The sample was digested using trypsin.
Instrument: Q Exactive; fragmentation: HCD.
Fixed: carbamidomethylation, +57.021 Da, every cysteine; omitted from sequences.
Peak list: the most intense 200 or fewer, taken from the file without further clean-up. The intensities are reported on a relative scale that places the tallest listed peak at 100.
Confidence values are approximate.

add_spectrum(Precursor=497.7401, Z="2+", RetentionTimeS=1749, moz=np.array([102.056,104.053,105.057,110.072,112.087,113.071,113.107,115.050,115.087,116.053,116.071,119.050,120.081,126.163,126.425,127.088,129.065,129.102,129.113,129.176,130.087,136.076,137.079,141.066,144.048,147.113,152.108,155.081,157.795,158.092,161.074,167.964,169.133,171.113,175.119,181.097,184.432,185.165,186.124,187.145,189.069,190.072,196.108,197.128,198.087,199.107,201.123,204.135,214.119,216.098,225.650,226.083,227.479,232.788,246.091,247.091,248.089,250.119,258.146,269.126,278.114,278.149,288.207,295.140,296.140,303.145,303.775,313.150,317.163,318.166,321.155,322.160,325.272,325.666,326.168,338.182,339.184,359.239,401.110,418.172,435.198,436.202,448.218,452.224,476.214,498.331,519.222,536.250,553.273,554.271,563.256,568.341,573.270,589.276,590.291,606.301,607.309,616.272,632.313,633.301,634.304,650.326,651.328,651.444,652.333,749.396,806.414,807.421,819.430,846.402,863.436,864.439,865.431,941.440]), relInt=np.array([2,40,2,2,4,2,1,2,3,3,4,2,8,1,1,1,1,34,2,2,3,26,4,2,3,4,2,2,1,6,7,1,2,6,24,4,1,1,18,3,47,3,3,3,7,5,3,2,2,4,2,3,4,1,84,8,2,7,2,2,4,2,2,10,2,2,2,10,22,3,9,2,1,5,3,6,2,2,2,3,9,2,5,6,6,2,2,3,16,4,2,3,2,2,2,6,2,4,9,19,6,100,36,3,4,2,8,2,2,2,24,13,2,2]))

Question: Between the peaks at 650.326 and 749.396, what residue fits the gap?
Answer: The two peaks differ by 99.070; this matches valine (V), residue mass 99.068.

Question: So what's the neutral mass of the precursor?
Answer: The value is 993.466 Da, the product of (m/z − 1.00728) and 2.

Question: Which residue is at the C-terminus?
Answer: Arginine (R)

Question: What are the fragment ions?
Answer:
ion	m/z
imm(M)	104.05
imm(M) M+1	105.06
imm(R-NH3)	112.09
int. GG	115.05
imm(R)	129.11
imm(Y)	136.08
imm(Y) M+1	137.08
y1-NH3	158.09
a2	161.07
int. VP-CO	169.13
int. PT-CO	171.11
y1	175.12
int. PT-H2O	181.10
b2	189.07
b2 M+1	190.07
int. VP	197.13
int. TN-H2O	198.09
int. PT	199.11
int. GGV	214.12
int. TN	216.10
b3	246.09
int. NY-CO	250.12
int. NY	278.11
int. PTN-H2O	295.14
int. PTN	313.15
y2-NH3	321.16
y2-NH3 M+1	322.16
y5 2+	325.67
y5 2+ M+1	326.17
y2	338.18
y2 M+1	339.18
y3-NH3	435.20
y3-NH3 M+1	436.20
y3	452.22
int. PTNY	476.21
y4-NH3	536.25
y4	553.27
y4 M+1	554.27
y5-H2O	632.31
y5-NH3	633.30
y5-NH3 M+1	634.30
y5	650.33
y5 M+1	651.33
y5 M+2	652.33
y6	749.40
y7	806.41
y7 M+1	807.42
y8-NH3	846.40
y8	863.44
y8 M+1	864.44

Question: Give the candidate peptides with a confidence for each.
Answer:
- MGGVPTNYR	99%

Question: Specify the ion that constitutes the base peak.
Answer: What appears at m/z 650.326 is y5, namely the last 5 residues (PTNYR), charge 1+.

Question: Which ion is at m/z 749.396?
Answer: The ion y6 accounts for m/z 749.396: the last 6 residues (VPTNYR), charge 1+.

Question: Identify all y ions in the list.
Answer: y1, y2, y3, y4, y5, y6, y7 and y8.